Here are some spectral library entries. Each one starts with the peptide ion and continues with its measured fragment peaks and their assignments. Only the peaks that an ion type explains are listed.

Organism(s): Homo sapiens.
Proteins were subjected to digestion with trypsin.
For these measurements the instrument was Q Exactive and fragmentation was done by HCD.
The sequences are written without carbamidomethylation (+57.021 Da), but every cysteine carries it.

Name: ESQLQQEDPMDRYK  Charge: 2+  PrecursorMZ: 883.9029
101.071:198 <immonium Q> | 129.102:40 <y1-H2O> | 147.112:38 <y1> | 216.097:42 <internal-SQ> |
242.149:50 <internal-QL> | 327.129:300 <b3-H2O> | 345.140:197 <b3> | 370.208:35 <internal-QLQ> |
440.213:101 <b4-H2O> | 458.222:85 <b4> | 466.276:155 <y3> | 501.192:38 <internal-QQED> |
568.272:48 <b5-H2O> | 581.304:41 <y4> | 586.281:48 <b5> | 646.784:32 <y10-NH3++> |
696.329:34 <b6-H2O> | 711.836:64 <y11++> | 767.353:39 <y12-NH3++> | 791.385:57 <y6-H2O> |
792.372:37 <y6-NH3> | 809.394:999 <y6> | 819.379:47 <y13++> | 874.895:143 <precursor-H2O++> |
924.422:163 <y7> | 958.406:41 <b8> | 1053.463:180 <y8> | 1163.506:44 <y9-H2O> |
1164.499:101 <y9-NH3> | 1181.521:289 <y9> | 1291.572:50 <y10-H2O> | 1292.557:121 <y10-NH3> |
1309.582:215 <y10> | 1422.663:99 <y11>
Chance of being right: 99%

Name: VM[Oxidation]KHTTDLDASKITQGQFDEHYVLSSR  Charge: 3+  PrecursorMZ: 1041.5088
247.111:241 <b2> | 349.182:202 <y3> | 462.266:220 <y4> | 494.254:153 <b4-H2O> |
561.333:205 <y5> | 672.332:126 <b12++> | 724.396:211 <y6> | 728.875:143 <b13++> |
833.892:203 <y14++> | 861.456:257 <y7> | 916.776:208 <y24+++> | 959.475:303 <y25+++> |
990.497:336 <y8> | 1020.177:999 <precursor-CH4SO+++> | 1033.517:315 <y18++> | 1035.507:463 <precursor-H2O+++> |
1057.491:145 <b9> | 1091.026:132 <y19++> | 1105.525:240 <y9> | 1147.569:252 <y20++> |
1205.084:148 <y21++> | 1252.592:352 <y10> | 1255.608:357 <y22++> | 1297.623:131 <y23-NH3++> |
1306.133:523 <y23++> | 1365.654:154 <y24-H2O++> | 1374.662:678 <y24++> | 1380.648:136 <y11> |
1437.672:623 <y12> | 1565.734:160 <y13> | 1666.778:457 <y14>
Chance of being right: 99%

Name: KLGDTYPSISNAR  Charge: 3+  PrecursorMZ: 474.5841
136.075:999 <immonium Y> | 157.097:107 <internal-PS-CO> | 158.093:65 <y1-NH3> | 167.081:85 <internal-PS-H2O> |
175.119:235 <y1> | 185.092:124 <internal-PS> | 274.102:64 <internal-GDT> | 360.199:77 <y3> |
372.703:210 <y7++> | 414.233:118 <b4> | 447.230:759 <y4> | 497.269:124 <b5-H2O> |
515.282:206 <b5> | 560.314:439 <y5> | 647.345:728 <y6> | 650.351:187 <a6> |
660.330:105 <b6-H2O> | 678.344:349 <b6> | 726.386:295 <y7-H2O> | 744.397:535 <y7> |
844.417:105 <b8-H2O> | 862.427:78 <b8>
Chance of being right: 99%